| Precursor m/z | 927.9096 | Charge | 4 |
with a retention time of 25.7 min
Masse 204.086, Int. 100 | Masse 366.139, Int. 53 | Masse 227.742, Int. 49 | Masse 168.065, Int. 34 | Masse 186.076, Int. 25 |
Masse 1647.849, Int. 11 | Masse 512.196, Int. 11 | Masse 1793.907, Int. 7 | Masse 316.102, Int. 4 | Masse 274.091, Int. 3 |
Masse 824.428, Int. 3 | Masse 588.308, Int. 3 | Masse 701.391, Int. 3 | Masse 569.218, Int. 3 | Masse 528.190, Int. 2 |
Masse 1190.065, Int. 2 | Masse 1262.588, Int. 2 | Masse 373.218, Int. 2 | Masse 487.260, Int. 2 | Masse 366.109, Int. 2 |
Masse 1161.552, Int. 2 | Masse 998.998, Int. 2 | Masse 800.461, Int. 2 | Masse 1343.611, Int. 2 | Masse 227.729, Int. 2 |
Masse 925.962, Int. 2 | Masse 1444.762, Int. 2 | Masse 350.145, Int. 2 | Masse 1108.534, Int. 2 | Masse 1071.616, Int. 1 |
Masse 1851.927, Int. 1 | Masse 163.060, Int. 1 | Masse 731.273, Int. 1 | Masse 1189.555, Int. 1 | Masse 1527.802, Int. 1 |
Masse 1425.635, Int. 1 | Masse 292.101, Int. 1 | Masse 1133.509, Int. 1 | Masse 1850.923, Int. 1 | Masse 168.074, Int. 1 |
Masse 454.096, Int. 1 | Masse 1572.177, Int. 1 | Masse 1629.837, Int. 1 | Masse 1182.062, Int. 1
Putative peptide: AN[+2262.8143]STGTLVITNPTR picked at isotope +1, 0.90
Chemical formula: C147H247N25O84
Theoretical neutral mass: 3706.5825 Da
Matched intensity: 77%
Bonds covered: 6 of 13
Precursor neutral mass: 3707.609 Da (M+1 peak)
Residues whose order the peaks leave open: A1-T4, G5-L7, P12-R14
Ions assigned: HexNAc-2H2O (168.065), b2-H2O (168.074), HexNAc-H2O (186.076), HexNAc (204.086), NeuAc-H2O (274.091), NeuAc (292.101), HexHexNAc (366.139), y3 (373.218), y4 (487.260), HexHexNAcFuc (512.196), Hex2HexNAc (528.190), y5 (588.308), y6 (701.391), y7 (800.461), Y1++ (824.428), Y2++ (925.962), Y2+Fuc++ (998.998), y10 (1071.616), Y0 (1444.762), Y1 (1647.849), Y1+Fuc (1793.907), Y2 (1850.923), Y2 isotope (1851.927)

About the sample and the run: The proteins underwent trypsin digestion. Method used for fragmentation: HCD.